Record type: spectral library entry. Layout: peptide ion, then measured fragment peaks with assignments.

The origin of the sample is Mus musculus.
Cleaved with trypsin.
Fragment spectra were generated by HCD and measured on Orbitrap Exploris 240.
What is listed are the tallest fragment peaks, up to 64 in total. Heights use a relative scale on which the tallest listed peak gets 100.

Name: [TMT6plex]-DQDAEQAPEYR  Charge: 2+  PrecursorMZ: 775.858
112.085 7 imm. R-NH3
115.085 5
116.069 5
136.074 20 imm. Y
158.090 16 y1-NH3
175.116 56 y1
188.157 6
199.105 10 internal PE-CO
206.089 11
227.099 25 internal PE
230.166 27 whole tag
273.208 13
278.146 6
298.135 5 internal APE
321.151 25 y2-NH3
338.177 83 y2
345.192 41 b1
390.160 10 internal PEY
394.679 5
407.186 5
445.254 10 a2
473.249 15 b2
490.275 4
504.237 5
516.291 9
529.232 7
547.242 45 y4-NH3
564.269 36 y4
588.274 100 b3
618.278 8 y5-NH3
635.305 20 y5
659.310 40 b4
745.350 5 y6-H2O
746.334 7 y6-NH3
760.354 21 a5
763.360 34 y6
766.850 7 p-H2O(2+)
767.342 6 p-NH3(2+)
788.349 74 b5
805.376 15
888.411 24 a6
892.401 12 y7
898.395 5 b6-H2O
916.406 80 b6
942.422 5
959.447 12 a7
963.437 96 y8
969.431 4 b7-H2O
970.415 7 b7-NH3
987.441 54 b7
1061.436 4 y9-NH3
1078.461 16 y9
1185.540 6 a9
1188.506 7 y10-H2O
1189.492 14 y10-NH3
1206.518 47 y10
1213.532 16 b9
1321.543 16
1375.556 9
1376.558 10
1378.564 7
1392.579 33
1393.579 53
1395.588 31
ID confidence: 0.99

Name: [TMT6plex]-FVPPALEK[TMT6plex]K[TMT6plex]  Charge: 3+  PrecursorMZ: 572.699
120.079 4 imm. F
173.147 3
176.157 2
186.150 2
188.157 3
219.109 3
223.116 2
230.166 43 whole tag
266.146 3 internal PPA
349.238 15 a1
367.265 6 y2(2+)
376.270 7 y1
377.233 55 b1
379.228 2 internal PPAL
431.785 3 y3(2+)
448.305 17 a2
475.297 2
476.300 47 b2
488.326 4 y4(2+)
508.268 3 internal PPALE
523.845 6 y5(2+)
541.834 4
542.333 5
543.837 4
575.400 2
576.398 3
579.406 2
611.891 3 y7-H2O(2+)
620.395 5
620.895 100 y7(2+)
670.430 5 y8(2+)
679.914 3
705.441 2
733.521 5 y2
741.436 3 b5
743.961 4
779.480 13
779.979 17
781.483 12
817.520 2
862.561 5 y3
865.521 4 internal PPALEK[TMT6plex]
883.531 4
924.534 2
926.533 2
975.645 4 y4
983.559 2 b7
985.610 6
986.609 7
1011.623 4
1046.679 5 y5
1065.636 2
1068.644 2
1082.660 18
1083.659 26
1085.667 14
1086.666 17
1143.731 14 y6
1182.729 3
1240.783 11 y7
1399.829 4
1401.828 5
1405.843 2
1407.838 3
ID confidence: 0.99